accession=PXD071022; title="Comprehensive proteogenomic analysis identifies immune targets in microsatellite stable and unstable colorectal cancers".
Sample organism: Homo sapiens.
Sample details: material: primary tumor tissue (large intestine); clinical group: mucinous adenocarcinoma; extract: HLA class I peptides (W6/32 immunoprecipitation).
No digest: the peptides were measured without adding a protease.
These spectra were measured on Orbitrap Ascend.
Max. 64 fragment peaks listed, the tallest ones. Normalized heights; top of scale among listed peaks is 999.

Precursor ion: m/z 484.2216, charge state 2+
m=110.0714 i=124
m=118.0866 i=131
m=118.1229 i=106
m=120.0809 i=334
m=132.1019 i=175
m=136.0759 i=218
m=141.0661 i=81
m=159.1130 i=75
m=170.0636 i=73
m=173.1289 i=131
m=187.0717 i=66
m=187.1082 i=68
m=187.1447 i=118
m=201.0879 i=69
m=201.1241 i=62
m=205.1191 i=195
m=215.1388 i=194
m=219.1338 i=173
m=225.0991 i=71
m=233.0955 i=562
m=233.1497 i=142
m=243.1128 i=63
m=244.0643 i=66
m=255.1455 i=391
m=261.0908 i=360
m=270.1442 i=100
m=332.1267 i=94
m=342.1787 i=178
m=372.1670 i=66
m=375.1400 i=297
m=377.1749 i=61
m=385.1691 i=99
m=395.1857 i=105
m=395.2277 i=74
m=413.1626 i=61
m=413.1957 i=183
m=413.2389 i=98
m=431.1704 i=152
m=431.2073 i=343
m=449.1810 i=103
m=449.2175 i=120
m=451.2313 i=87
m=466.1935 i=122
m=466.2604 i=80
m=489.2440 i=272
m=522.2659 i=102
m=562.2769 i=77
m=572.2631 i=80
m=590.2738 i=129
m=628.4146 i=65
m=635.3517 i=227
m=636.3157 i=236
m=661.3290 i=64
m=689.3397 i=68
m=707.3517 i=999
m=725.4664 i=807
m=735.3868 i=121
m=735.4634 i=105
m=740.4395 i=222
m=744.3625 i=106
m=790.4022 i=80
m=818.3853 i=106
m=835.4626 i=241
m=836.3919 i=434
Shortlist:
* MEAFFSHV	0.95
Formula: C45H62N10O12S
Theoretical neutral mass: 966.4269 Da
Backbone bonds with an ion: 7 of 7
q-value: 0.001
Precursor neutral mass: 966.429 Da
Peak assignments:
m=110.0714 i=124 <immonium H>
m=118.0866 i=131 <y1>
m=118.1229 i=106 <unassigned>
m=120.0809 i=334 <immonium F>
m=132.1019 i=175 <unassigned>
m=136.0759 i=218 <unassigned>
m=141.0661 i=81 <unassigned>
m=159.1130 i=75 <unassigned>
m=170.0636 i=73 <unassigned>
m=173.1289 i=131 <unassigned>
m=187.0717 i=66 <unassigned>
m=187.1082 i=68 <unassigned>
m=187.1447 i=118 <unassigned>
m=201.0879 i=69 <unassigned>
m=201.1241 i=62 <unassigned>
m=205.1191 i=195 <unassigned>
m=215.1388 i=194 <unassigned>
m=219.1338 i=173 <unassigned>
m=225.0991 i=71 <unassigned>
m=233.0955 i=562 <a2>
m=233.1497 i=142 <unassigned>
m=243.1128 i=63 <unassigned>
m=244.0643 i=66 <unassigned>
m=255.1455 i=391 <y2>
m=261.0908 i=360 <b2>
m=270.1442 i=100 <unassigned>
m=332.1267 i=94 <b3>
m=342.1787 i=178 <y3>
m=372.1670 i=66 <internal FSH>
m=375.1400 i=297 <unassigned>
m=377.1749 i=61 <unassigned>
m=385.1691 i=99 <unassigned>
m=395.1857 i=105 <unassigned>
m=395.2277 i=74 <unassigned>
m=413.1626 i=61 <unassigned>
m=413.1957 i=183 <unassigned>
m=413.2389 i=98 <unassigned>
m=431.1704 i=152 <unassigned>
m=431.2073 i=343 <unassigned>
m=449.1810 i=103 <unassigned>
m=449.2175 i=120 <unassigned>
m=451.2313 i=87 <unassigned>
m=466.1935 i=122 <unassigned>
m=466.2604 i=80 <unassigned>
m=489.2440 i=272 <y4>
m=522.2659 i=102 <unassigned>
m=562.2769 i=77 <unassigned>
m=572.2631 i=80 <unassigned>
m=590.2738 i=129 <unassigned>
m=628.4146 i=65 <unassigned>
m=635.3517 i=227 <unassigned>
m=636.3157 i=236 <y5>
m=661.3290 i=64 <unassigned>
m=689.3397 i=68 <y6-H2O>
m=707.3517 i=999 <y6>
m=725.4664 i=807 <unassigned>
m=735.3868 i=121 <unassigned>
m=735.4634 i=105 <unassigned>
m=740.4395 i=222 <unassigned>
m=744.3625 i=106 <unassigned>
m=790.4022 i=80 <unassigned>
m=818.3853 i=106 <y7-H2O>
m=835.4626 i=241 <unassigned>
m=836.3919 i=434 <y7>